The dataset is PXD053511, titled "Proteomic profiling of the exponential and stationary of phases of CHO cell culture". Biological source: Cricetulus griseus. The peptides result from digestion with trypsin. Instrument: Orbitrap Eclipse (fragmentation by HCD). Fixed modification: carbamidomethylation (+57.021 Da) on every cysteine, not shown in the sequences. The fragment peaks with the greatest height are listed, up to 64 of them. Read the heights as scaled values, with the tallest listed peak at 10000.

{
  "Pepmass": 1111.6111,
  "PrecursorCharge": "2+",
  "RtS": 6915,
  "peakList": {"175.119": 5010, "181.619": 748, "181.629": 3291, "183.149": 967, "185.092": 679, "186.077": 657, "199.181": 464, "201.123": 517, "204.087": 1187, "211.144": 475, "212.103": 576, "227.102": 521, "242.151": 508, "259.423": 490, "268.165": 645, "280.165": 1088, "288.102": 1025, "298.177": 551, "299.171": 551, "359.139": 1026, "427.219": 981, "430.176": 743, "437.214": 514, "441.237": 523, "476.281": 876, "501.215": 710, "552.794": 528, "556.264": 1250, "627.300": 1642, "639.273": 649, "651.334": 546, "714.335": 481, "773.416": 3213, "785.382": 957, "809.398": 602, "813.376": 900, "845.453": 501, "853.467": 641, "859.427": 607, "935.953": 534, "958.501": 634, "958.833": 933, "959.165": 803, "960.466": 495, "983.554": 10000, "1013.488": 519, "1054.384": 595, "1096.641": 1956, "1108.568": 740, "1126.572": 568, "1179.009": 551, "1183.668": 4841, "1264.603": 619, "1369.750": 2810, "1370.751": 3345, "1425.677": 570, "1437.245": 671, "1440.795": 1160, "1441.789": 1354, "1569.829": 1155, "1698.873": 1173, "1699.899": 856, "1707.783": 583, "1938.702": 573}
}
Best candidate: LLPSIEEAWSLPIPAELTSR, confident
PTMs: none; Formula: C102H164N24O31; Precursor mass error: +3.7 ppm; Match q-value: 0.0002; Protein's organism: Cricetulus griseus; Residues whose order the peaks leave open: L1-I5, P12-I13, P14-E16, L17-S19
Fragment matches:
mz,ion
175.119,y1
476.281,y4
773.416,y7
983.554,y9
1096.641,y10
1183.668,y11
1369.750,y12
1440.795,y13
1569.829,y14
1698.873,y15
853.467,b8
1126.572,b10
1108.568,b10-H2O
199.181,a2
183.149,internal LP-CO
185.092,internal PS
201.123,internal SI
211.144,internal LP
280.165,internal LPS-H2O
298.177,internal LPS
427.219,internal PSIE
556.264,internal PSIEE
627.300,internal PSIEEA
1370.751,y12+i
1441.789,y13+i